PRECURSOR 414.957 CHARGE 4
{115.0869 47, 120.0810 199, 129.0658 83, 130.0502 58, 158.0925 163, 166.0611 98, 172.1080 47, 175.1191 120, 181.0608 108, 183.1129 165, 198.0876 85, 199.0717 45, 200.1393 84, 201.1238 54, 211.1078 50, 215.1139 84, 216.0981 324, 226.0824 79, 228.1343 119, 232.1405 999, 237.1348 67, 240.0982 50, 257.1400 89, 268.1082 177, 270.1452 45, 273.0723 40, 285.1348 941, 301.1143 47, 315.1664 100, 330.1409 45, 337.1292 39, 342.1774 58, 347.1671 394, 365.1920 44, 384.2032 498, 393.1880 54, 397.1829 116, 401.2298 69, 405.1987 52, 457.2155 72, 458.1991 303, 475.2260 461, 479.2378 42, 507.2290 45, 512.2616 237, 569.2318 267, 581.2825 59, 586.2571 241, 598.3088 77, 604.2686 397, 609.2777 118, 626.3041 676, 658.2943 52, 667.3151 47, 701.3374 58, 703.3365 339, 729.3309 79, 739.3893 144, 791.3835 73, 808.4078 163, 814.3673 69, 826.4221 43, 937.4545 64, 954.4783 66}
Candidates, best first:
#1 FHVQNLSQVEQDGR (99%)
Modifications: none; Elemental formula: C70H109N23O24; Theoretical neutral mass: 1655.8016 Da; Intensity explained: 81%; Bonds covered: 12 of 13; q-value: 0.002; Measured neutral mass: 1655.799 Da; Order not shown by the fragments: F1-H2
Ion assignments: 175.1191 -> y1 | 232.1405 -> y2 | 347.1671 -> y3 | 475.2260 -> y4 | 604.2686 -> y5 | 703.3365 -> y6 | 285.1348 -> b2 | 384.2032 -> b3 | 512.2616 -> b4 | 626.3041 -> b5 | 739.3893 -> b6 | 826.4221 -> b7 | 954.4783 -> b8 | 158.0925 -> y1-NH3 | 215.1139 -> y2-NH3 | 330.1409 -> y3-NH3 | 457.2155 -> y4-H2O | 458.1991 -> y4-NH3 | 586.2571 -> y5-H2O | 814.3673 -> y7-NH3 | 609.2777 -> b5-NH3 | 808.4078 -> b7-H2O | 405.1987 -> b7-NH3++ | 937.4545 -> b8-NH3 | 257.1400 -> a2 | 598.3088 -> a5 | 183.1129 -> internal LS-H2O | 198.0876 -> internal SQ-H2O | 200.1393 -> internal VQ-CO | 201.1238 -> internal LS | 216.0981 -> internal SQ | 228.1343 -> internal VQ | 237.1348 -> internal HV | 301.1143 -> internal QDG | 315.1664 -> internal NLS | 342.1774 -> internal VQN | 365.1920 -> internal HVQ | 479.2378 -> internal HVQN | 120.0810 -> imm. F

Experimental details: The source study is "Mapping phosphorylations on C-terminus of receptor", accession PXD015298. Conditions of this sample: organism: Spodoptera frugiperda; extract: in-gel tryptic digest. Peptides were produced with trypsin as the protease. Tandem mass spectra were obtained on Q Exactive HF. Peaks come from MaxQuant's processed lists, in which most multiply charged fragments are given as 1+.